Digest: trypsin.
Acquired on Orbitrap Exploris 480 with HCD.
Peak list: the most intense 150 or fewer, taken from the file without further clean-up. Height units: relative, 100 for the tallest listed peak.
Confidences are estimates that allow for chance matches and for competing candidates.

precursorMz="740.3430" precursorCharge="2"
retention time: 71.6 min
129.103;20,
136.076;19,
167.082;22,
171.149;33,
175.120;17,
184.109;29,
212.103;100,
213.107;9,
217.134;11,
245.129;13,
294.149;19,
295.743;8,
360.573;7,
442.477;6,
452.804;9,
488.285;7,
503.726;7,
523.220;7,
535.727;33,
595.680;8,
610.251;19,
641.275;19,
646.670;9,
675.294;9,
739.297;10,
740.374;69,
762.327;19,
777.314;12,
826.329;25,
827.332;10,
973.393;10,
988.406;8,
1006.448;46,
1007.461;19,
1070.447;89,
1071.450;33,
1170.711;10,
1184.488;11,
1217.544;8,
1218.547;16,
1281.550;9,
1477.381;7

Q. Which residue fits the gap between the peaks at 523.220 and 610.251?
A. The distance between the peaks is 87.031, which fits the residue mass of serine (S), 87.032.

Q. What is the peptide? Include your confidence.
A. VVPNPFSESGGDM(+15.99)K (firm)

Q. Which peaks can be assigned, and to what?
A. {"129.103": "y1-H2O", "171.149": "a2", "294.149": "y2", "503.726": "y10-CH4SO++", "523.220": "y5", "535.727": "y10++", "610.251": "y6", "641.275": "y12++", "675.294": "y7-CH4SO", "762.327": "y8-CH4SO", "826.329": "y8", "827.332": "y8 isotope", "973.393": "y9", "1006.448": "y10-CH4SO", "1070.447": "y10", "1071.450": "y10 isotope", "1184.488": "y11", "1217.544": "y12-CH4SO", "1281.550": "y12"}

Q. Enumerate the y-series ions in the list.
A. y2, y5, y6, y8, y9, y10, y11 and y12.

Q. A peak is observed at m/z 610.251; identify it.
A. The peak at m/z 610.251 is y6: the last 6 residues (SGGDMK), charge 1+.